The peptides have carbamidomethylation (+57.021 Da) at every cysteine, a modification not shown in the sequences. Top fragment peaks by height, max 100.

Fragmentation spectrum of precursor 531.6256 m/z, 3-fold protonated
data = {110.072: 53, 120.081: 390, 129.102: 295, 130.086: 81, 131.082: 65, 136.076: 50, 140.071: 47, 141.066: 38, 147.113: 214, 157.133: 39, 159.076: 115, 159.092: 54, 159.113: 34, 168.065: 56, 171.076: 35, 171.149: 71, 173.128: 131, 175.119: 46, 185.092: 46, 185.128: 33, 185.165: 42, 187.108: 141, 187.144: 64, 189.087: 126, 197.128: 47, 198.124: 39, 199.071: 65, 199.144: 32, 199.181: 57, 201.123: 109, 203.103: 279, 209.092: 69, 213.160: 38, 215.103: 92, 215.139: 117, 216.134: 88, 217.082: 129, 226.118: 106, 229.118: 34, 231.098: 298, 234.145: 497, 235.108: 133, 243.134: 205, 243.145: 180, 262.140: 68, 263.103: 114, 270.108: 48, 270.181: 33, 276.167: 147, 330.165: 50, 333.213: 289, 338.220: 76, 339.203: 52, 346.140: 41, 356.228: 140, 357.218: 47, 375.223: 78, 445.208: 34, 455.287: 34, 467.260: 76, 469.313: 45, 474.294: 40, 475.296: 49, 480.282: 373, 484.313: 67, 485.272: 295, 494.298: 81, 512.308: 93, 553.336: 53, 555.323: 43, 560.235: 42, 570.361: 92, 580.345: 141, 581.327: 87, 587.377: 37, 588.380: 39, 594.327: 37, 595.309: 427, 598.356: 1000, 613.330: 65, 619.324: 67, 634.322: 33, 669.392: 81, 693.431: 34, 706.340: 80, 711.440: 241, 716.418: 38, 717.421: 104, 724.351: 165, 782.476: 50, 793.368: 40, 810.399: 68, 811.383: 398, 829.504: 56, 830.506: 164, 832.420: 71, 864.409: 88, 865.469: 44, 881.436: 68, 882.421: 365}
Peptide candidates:
1) NKIELIASEN[Deamidated]FVSK | 99%
PTMs: deamidation on N10
Calculated mass: 1591.8457 Da
Precursor error: +5.8 ppm
Explained intensity: 68%
Bonds covered: 12 of 13
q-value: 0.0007
Protein match: Serine hydroxymethyltransferase (glyA, A3DEB1)
Protein's organism: Acetivibrio thermocellus
Order taken from the database: N1-K2
Assigned peaks: 120.081: F immonium; 129.102: y1-H2O; 130.086: y1-NH3; 131.082: internal AS-CO; 141.066: internal AS-H2O; 147.113: y1; 157.133: internal IA-CO; 159.076: internal AS; 159.113: internal VS-CO; 185.128: internal IA; 187.108: internal VS; 189.087: internal SE-CO; 199.071: internal SE-H2O; 215.139: internal IE-CO; 216.134: y2-H2O; 217.082: internal SE; 226.118: b2-NH3; 234.145: y2; 235.108: internal N[Deamidated]F-CO; 243.134: internal IE; 243.145: b2; 263.103: internal N[Deamidated]F; 333.213: y3; 338.220: b3-H2O; 339.203: b3-NH3; 356.228: b3; 467.260: b4-H2O; 480.282: y4; 484.313: internal KIEL; 485.272: b4; 570.361: a5; 580.345: b5-H2O; 581.327: b5-NH3; 595.309: y5; 598.356: b5; 619.324: y11^2; 693.431: b6-H2O; 706.340: y6-H2O; 711.440: b6; 724.351: y6; 782.476: b7; 793.368: y7-H2O; 811.383: y7; 864.409: y8-H2O; 882.421: y8

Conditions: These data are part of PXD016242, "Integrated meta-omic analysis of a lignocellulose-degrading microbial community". Sample conditions: organism: SEM1b microbial consortium (Ruminiclostridium thermocellum, Coprothermobacter proteolyticus, Methanothermobacter thermautotrophicus and others); material: cells from culture; medium: spruce cellulose medium; time: 23 h. Peptides were generated by digestion with trypsin. Mass spectrometer: Q Exactive. Fragmentation method: HCD.